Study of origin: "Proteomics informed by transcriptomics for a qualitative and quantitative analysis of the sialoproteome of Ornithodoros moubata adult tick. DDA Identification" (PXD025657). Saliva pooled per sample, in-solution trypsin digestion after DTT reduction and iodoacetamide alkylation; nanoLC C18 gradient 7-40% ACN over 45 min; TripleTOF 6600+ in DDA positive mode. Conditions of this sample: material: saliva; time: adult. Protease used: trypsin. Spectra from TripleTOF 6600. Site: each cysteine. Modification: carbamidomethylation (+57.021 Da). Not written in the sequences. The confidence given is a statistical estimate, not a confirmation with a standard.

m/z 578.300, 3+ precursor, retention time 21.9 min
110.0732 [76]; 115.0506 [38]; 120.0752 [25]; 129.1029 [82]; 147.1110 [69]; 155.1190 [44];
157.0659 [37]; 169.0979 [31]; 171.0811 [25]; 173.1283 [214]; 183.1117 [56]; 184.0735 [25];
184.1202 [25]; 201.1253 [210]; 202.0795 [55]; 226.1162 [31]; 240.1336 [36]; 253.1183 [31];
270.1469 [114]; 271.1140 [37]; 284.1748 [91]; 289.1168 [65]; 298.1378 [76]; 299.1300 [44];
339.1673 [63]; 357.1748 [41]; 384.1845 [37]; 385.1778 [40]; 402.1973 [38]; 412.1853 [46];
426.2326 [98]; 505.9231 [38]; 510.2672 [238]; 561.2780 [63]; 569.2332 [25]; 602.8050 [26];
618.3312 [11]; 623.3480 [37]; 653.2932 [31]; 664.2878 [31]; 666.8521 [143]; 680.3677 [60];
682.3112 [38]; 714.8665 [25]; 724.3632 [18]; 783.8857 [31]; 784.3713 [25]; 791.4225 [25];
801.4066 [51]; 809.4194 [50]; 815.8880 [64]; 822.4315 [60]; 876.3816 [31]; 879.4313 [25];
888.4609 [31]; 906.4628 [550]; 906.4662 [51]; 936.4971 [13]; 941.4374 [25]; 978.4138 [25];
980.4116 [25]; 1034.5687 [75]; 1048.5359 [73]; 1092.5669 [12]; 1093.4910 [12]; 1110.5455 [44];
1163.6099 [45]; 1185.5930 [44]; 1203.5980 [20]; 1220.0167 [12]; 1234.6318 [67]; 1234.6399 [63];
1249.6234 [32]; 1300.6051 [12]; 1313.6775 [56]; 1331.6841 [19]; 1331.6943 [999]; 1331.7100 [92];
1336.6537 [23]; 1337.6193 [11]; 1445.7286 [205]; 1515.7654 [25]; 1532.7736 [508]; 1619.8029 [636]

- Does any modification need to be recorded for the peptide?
  Negative.

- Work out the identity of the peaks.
  147.1110 (y1+ +K), 284.1748 (y2+ +H), 510.2672 (y4+ +PE), 623.3480 (y5+ +L), 680.3677 (y6+ +G), 809.4194 (y7+ +E), 906.4662 (y8+ +P), 1034.5687 (y9+ +K), 1163.6099 (y10+ +E), 1234.6399 (y11+ +A), 1331.6943 (y12+ +P), 1445.7286 (y13+ +N), 1532.7736 (y14+ +S), 1619.8029 (y15+ +S), 201.1253 (b2+ +LS), 402.1973 (b4+ +SN), 1110.5455 (b11+), 129.1029 (y1-H2O+), 888.4609 (y8-H2O+), 1313.6775 (y12-H2O+), 714.8665 (y13-NH3++), 1515.7654 (y14-NH3+), 801.4066 (y15-H2O++), 183.1117 (b2-H2O+), 270.1469 (b3-H2O+), 384.1845 (b4-H2O+), 385.1778 (b4-NH3+), 682.3112 (b7-NH3+), 173.1283 (a2+), 169.0979 (int PA), 289.1168 (int SSN), 298.1378 (int PAE), 412.1853 (int NPAE), 426.2326 (int PAEK), 110.0732 (imm H)

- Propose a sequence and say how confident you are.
    LSSNPAEKPEGLPEHK	99%

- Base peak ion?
  m/z 1331.6943 is y12+: the last 12 residues (PAEKPEGLPEHK), charge 1+.

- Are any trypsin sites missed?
  None.

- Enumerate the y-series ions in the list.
  y1, y2, y4, y5, y6, y7, y8, y9, y10, y11, y12, y13, y14 and y15.